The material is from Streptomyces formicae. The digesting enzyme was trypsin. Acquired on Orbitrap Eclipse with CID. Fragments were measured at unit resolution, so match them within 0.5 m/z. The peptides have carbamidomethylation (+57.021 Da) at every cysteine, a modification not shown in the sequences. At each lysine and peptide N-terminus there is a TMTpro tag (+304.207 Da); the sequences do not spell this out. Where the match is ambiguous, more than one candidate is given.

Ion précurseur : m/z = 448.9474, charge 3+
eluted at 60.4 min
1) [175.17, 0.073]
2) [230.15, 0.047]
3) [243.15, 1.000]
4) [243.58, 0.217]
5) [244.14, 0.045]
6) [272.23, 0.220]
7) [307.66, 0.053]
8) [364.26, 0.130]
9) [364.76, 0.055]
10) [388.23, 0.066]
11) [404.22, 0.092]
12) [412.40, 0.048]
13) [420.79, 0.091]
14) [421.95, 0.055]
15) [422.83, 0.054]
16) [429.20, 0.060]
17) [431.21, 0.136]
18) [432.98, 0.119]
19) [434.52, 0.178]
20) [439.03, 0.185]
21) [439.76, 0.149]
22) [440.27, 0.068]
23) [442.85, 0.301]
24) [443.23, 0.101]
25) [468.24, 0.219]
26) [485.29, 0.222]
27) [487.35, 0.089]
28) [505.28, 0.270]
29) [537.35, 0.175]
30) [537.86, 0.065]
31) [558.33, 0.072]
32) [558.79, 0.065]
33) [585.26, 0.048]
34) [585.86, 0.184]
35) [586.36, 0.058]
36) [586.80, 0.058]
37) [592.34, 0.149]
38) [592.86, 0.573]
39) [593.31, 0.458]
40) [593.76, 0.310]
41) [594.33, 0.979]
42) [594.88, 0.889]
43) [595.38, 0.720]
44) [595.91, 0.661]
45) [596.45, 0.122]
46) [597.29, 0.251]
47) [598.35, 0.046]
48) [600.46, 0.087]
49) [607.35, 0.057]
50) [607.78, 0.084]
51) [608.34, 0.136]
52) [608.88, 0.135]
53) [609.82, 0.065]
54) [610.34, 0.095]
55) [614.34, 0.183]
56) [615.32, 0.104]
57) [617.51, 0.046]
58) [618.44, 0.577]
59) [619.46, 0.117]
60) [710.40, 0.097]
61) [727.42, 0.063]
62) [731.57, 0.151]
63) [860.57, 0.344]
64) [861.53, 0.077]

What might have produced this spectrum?
VTLLEGRPR [high]

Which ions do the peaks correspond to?
y(1) (175.17), y(4)(2+) (243.15), y(2) (272.23), y(5)(2+) (307.66), y(6)(2+) (364.26), b(1) (404.22), y(7)(2+) (420.79), precursor-18(3+) (443.23), y(4) (485.29), b(2)-18 (487.35), b(2) (505.28), b(7)(2+) (537.35), b(8)(2+) (585.86), y(5)-17 (597.29), y(5)-17 M+1 (598.35), b(3)-18 (600.46), y(5) (614.34), b(3) (618.44), b(3) M+1 (619.46), y(6)-17 (710.40), y(6) (727.42), b(4) (731.57), b(5) (860.57), b(5) M+1 (861.53)

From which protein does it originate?
Phytoene desaturase, pro-zeta-carotene producing (KY5_7135, A0A291QL15), residues 47 to 55.